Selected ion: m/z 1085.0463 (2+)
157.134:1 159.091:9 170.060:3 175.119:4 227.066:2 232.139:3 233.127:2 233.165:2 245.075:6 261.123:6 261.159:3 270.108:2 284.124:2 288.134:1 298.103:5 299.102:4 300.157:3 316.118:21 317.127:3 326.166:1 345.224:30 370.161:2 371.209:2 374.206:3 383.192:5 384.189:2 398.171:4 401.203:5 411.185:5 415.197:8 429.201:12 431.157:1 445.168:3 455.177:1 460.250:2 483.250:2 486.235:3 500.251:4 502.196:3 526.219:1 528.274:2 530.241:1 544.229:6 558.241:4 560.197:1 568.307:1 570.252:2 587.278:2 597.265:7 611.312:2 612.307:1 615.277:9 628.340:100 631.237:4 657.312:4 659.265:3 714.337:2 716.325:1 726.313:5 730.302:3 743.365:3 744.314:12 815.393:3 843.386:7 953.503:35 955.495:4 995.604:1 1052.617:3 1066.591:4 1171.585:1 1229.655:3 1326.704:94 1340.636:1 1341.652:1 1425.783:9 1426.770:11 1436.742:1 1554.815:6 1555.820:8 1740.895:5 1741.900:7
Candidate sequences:
#1 EDAIWEVPYLPIDPADIGR [0.99]
Modified residues: none; Formula: C100H149N23O31; Monoisotopic mass: 2168.0790 Da; Precursor mass error: -0.4 ppm; Matched intensity: 78%; Cleavages seen: 14 of 18; Observed mass: 2168.078 Da
Matched peaks:
159.091  imm W
175.119  y1
227.066  b2-H2O
232.139  y2
233.127  int PY-CO
245.075  b2
261.123  int PY
284.124  int DPA
298.103  b3-H2O
300.157  int DAI
345.224  y3
371.209  int AIW
374.206  int PYL
401.203  a4
411.185  b4-H2O
415.197  int WEV
429.201  b4
460.250  y4
486.235  int DAIW
500.251  int AIWE
587.278  a5
597.265  b5-H2O
611.312  y6-NH3
615.277  b5
628.340  y6
716.325  a6
726.313  b6-H2O
743.365  y7
744.314  b6
815.393  a7
843.386  b7
953.503  y9
1066.591  y10
1229.655  y11
1326.704  y12
1425.783  y13
1554.815  y14
1555.820  y14 isotope
1740.895  y15
1741.900  y15 isotope

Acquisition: Organism of origin: Pseudomonas aeruginosa PAO1. Cell pellets lysed in HEPES/SDS, benzonase, DTT/iodoacetamide, magnetic bead (SP3-like) clean-up, trypsin digestion; C18 nanoLC 240-min gradient on Q Exactive, DDA top10 and DIA 24 m/z windows. Conditions of this sample: material: cells; medium: M9 minimal medium; time: 16 h (mid-log phase). The protease here was trypsin. Instrument = Q Exactive.